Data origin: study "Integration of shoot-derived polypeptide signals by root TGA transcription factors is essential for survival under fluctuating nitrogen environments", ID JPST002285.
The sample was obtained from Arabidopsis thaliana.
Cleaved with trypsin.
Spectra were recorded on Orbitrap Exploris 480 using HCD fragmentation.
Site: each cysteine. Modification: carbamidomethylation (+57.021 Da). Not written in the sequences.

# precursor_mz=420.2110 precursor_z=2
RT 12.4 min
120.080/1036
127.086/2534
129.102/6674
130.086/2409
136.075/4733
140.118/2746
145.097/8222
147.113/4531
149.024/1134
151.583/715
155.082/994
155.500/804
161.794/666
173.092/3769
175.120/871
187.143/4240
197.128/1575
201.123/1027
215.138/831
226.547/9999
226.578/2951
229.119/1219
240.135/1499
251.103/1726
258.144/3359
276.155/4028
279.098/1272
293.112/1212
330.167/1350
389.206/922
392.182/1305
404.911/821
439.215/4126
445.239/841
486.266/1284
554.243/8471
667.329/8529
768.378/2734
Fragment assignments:
147.113: y1
276.155: y2
439.215: y3
554.243: y4
667.329: y5
768.378: y6
173.092: b2
129.102: y1-H2O
130.086: y1-NH3
258.144: y2-H2O
155.082: b2-H2O
145.097: a2
187.143: int(TI-CO)
197.128: int(TI-H2O)
201.123: int(ID-CO)
215.138: int(TI)
229.119: int(ID)
251.103: int(DY-CO)
279.098: int(DY)
293.112: int(YE)
330.167: int(TID)
392.182: int(IDY)
136.075: immonium Y
Candidates:
1. ATIDYEK - 99%
Mods: none
Formula: C37H58N8O14
Calculated mass: 838.4072 Da
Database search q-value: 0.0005
Observed mass: 838.407 Da